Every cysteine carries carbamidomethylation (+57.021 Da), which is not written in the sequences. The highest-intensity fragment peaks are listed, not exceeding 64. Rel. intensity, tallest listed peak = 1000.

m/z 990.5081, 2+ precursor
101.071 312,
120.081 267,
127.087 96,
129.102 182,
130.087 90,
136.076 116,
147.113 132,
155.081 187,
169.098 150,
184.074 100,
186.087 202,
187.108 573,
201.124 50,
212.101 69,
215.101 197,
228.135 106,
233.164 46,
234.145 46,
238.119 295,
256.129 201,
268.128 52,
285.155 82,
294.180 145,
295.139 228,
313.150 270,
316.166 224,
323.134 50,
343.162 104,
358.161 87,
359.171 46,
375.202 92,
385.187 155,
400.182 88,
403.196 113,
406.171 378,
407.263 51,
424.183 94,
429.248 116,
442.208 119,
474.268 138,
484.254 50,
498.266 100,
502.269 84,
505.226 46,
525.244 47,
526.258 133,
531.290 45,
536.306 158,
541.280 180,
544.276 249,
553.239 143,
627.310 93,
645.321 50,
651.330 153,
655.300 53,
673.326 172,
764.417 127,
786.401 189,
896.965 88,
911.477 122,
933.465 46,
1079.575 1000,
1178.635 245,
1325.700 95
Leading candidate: DVQGPGTFVPAFLDELFK
Match confidence: 0.99
PTMs: none
Explained intensity: 62%
Bonds covered: 13 of 17
Protein match: Thiamine-phosphate pyrophosphorylase (NCU11173, A7UVT5)
Taxon: Neurospora crassa
Residues whose order the peaks leave open: D1-V2, P5-T7, P10-A11
Annotation:
- 101.071: imm. Q
- 120.081: imm. F
- 129.102: y1-H2O
- 130.087: y1-NH3
- 147.113: y1
- 187.108: a2
- 212.101: int. GPG
- 215.101: b2
- 238.119: int. PGT-H2O
- 256.129: int. PGT
- 285.155: int. VQG
- 294.180: y2
- 313.150: int. GPGT
- 316.166: int. PAF
- 343.162: b3
- 358.161: int. LDE
- 400.182: b4
- 403.196: int. PGTF
- 407.263: y3
- 429.248: int. PAFL
- 505.226: int. FLDE
- 531.290: y9-H2O^2
- 536.306: y4
- 544.276: int. PAFLD
- 627.310: a7
- 651.330: y5
- 655.300: b7
- 764.417: y6
- 911.477: y7
- 1079.575: y9
- 1178.635: y10
- 1325.700: y11

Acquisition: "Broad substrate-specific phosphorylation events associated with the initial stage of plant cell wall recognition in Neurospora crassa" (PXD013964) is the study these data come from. The sample analysed here came from Neurospora crassa. The sample: strain: FGSC 2489; genotype: wild type; medium: Vogel's salts, pre-grown on 2% sucrose; treatment: glucomannodextrins; dose: 2 mM; time: 2 minute. The protein sample was treated with trypsin for digestion. Acquired on Q Exactive.